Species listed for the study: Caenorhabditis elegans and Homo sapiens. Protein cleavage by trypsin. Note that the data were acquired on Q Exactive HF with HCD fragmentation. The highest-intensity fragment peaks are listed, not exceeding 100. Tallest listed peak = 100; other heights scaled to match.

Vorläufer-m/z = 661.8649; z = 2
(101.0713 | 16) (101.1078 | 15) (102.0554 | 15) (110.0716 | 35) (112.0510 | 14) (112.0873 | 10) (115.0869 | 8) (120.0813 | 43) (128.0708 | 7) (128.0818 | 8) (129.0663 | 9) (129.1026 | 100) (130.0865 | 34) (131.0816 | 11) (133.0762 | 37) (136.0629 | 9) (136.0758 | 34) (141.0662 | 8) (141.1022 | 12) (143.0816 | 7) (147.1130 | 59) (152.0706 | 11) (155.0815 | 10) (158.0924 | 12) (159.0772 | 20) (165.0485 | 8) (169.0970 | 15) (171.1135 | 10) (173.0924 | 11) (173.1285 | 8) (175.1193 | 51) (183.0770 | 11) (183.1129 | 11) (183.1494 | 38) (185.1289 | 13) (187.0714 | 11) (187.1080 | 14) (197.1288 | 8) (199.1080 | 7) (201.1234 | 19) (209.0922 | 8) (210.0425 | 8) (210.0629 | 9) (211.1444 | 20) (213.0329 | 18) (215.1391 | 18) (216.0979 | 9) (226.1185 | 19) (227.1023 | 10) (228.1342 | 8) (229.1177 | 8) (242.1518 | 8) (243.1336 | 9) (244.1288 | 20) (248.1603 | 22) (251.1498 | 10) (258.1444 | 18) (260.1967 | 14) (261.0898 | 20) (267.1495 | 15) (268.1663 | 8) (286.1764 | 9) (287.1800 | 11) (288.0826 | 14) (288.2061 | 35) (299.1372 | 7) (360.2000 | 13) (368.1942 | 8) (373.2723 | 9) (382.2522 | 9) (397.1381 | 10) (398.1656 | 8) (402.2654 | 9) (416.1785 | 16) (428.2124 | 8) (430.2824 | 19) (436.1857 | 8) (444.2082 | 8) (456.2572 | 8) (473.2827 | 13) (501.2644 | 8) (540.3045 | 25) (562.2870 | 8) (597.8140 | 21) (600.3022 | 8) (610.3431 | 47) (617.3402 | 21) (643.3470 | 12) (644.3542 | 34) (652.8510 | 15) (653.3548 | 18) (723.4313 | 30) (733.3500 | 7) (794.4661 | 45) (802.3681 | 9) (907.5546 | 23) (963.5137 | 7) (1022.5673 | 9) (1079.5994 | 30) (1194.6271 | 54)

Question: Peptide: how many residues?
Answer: 12 residues.

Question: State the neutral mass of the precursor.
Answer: By the relation M = (m/z − 1.00728) × 2, M is 1321.715 Da.

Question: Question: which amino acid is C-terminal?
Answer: R = arginine.

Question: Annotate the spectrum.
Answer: 101.1078: a1+ | 110.0716: imm. H | 112.0873: imm. R-NH3 | 158.0924: y1-NH3+ | 175.1193: y1+ | 226.1185: b2-H2O+ | 227.1023: b2-NH3+ | 244.1288: b2+ | 288.0826: int(N(+0.98)GD) | 360.2000: y3+ | 398.1656: b4-H2O+ | 416.1785: b4+ | 456.2572: y4-NH3+ | 473.2827: y4+ | 540.3045: y10++ | 597.8140: y11++ | 600.3022: b6+ | 610.3431: y5+ | 652.8510: p-H2O++ | 653.3548: p-NH3++ | 723.4313: y6+ | 794.4661: y7+ | 907.5546: y8+ | 963.5137: b9+ | 1022.5673: y9+ | 1079.5994: y10+ | 1194.6271: y11+

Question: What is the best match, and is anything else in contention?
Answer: KN(+0.98)GDIALHLNAR
Estimated probability: 0.99

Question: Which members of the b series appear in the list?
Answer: b2, b4, b6 and b9.

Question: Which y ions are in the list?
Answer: y1, y3, y4, y5, y6, y7, y8, y9, y10 and y11.

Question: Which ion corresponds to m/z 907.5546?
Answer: For m/z 907.5546, the assignment is y8+: the last 8 residues (IALHLNAR), charge 1+.

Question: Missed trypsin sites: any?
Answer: Missed cleavages: 1; C-terminal to K1.